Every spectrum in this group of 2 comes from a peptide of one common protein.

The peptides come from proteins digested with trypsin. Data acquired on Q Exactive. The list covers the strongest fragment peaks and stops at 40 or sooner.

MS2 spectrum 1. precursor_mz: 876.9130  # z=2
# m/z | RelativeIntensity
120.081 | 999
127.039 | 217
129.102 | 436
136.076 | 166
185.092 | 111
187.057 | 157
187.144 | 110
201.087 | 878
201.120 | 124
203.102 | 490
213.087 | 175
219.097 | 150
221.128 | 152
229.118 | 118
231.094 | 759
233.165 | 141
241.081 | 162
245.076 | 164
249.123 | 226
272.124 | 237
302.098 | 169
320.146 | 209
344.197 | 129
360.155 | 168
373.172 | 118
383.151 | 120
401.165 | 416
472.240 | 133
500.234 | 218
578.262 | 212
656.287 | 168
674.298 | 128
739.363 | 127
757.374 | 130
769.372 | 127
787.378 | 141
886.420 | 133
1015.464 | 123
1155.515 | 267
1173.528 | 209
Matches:
1) VGDEVKEEEGTLFTEA - 0.99
Assigned peaks: 120.081 F immonium, 201.087 y2-H2O, 129.102 a2, 401.165 b4, 1155.515 b11-H2O, 272.124 b3, 249.123 int. FT, 500.234 b5, 578.262 b11-H2O 2+, 320.146 y3, 1173.528 b11, 302.098 int. GDE, 245.076 int. DE, 221.128 int. FT-CO, 219.097 y2, 472.240 a5, 886.420 b8, 757.374 b7, 739.363 b7-H2O, 1015.464 b9, 229.118 int. EV, 373.172 a4

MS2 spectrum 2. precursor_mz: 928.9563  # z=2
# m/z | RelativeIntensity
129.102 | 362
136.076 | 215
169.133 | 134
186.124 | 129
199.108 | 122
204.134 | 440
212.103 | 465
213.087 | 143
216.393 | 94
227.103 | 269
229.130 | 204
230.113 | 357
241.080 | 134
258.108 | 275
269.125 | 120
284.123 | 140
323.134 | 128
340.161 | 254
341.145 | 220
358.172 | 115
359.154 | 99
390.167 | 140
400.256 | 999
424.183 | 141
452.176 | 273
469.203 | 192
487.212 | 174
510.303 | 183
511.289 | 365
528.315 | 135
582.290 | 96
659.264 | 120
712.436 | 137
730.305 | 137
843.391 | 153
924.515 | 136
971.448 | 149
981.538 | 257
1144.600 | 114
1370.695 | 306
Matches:
1) AGTQEPEYGPDAIQPVGK - 0.99
Assigned peaks: 400.256 y4, 212.103 b3-H2O, 204.134 y2, 511.289 y5-NH3, 129.102 y1-H2O, 230.113 b3, 1370.695 y13, 258.108 int. QE, 227.103 int. EP, 981.538 y10, 340.161 b4-H2O, 341.145 b4-NH3, 136.076 Y immonium, 469.203 b5-H2O, 487.212 b5, 213.087 int. PD, 390.167 int. PEY, 284.123 int. PDA, 712.436 y7, 924.515 y9, 528.315 y5, 186.124 y2-H2O, 199.108 int. EP-CO, 659.264 int. PEYGPD, 358.172 b4, 1144.600 y11, 359.154 int. TQE

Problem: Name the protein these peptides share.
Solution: Ceramide-binding protein SVF1 (AA0117_g6514, A0A177DLC0, Alternaria alternata).

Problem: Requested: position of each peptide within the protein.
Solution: AGTQEPEYGPDAIQPVGK (13-30), VGDEVKEEEGTLFTEA (357-372).

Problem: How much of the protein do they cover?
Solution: Together they cover 34 out of 376 residues (9%).